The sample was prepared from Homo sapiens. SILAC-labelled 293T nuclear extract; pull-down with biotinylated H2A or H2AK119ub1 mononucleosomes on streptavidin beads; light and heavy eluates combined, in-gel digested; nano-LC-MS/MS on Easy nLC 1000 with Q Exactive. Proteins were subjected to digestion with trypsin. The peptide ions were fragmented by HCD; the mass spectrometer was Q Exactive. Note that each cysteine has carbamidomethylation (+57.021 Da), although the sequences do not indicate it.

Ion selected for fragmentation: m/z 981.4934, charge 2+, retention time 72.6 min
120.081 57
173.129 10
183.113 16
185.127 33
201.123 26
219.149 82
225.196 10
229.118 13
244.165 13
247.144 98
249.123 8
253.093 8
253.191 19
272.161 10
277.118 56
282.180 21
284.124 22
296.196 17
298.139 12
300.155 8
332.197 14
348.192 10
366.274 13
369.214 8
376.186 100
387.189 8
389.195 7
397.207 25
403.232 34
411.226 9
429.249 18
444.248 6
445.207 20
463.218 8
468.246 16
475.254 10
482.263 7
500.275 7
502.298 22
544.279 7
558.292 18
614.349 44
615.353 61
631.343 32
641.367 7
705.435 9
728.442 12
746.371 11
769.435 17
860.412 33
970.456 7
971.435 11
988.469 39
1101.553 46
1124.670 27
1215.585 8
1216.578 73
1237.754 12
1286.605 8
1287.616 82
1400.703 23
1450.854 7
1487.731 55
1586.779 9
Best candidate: VFEVSLADLQNDEVAFR(+10.01)
How sure: 99%
Modifications: a heavy SILAC label on R17
Elemental formula: C81[13C]6H134N18[15N]4O29
Precursor mass error: -2.4 ppm
Share of listed intensity explained: 68%
Cleavages seen: 15 of 16
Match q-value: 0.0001
From protein: Small ribosomal subunit protein eS1 (RPS3A, P61247)
Protein's organism: Homo sapiens
Neutral mass: 1960.972 Da
Ions assigned:
185.127,y(1)+
332.197,y(2)+
403.232,y(3)+
502.298,y(4)+
631.343,y(5)+
746.371,y(6)+
860.412,y(7)+
988.469,y(8)+
1101.553,y(9)+
1216.578,y(10)+
1287.616,y(11)+
1400.703,y(12)+
1487.731,y(13)+
247.144,b(2)+
376.186,b(3)+
475.254,b(4)+
970.456,y(8)-H2O+
971.435,y(8)-NH3+
544.279,b(5)-H2O+
219.149,a(2)+
348.192,a(3)+
173.129,int SL-CO
183.113,int SL-H2O
201.123,int SL
229.118,int EV
249.123,int FE-CO
272.161,int SLA
277.118,int FE
300.155,int LAD
387.189,int SLAD
463.218,int FEVS
120.081,imm(F)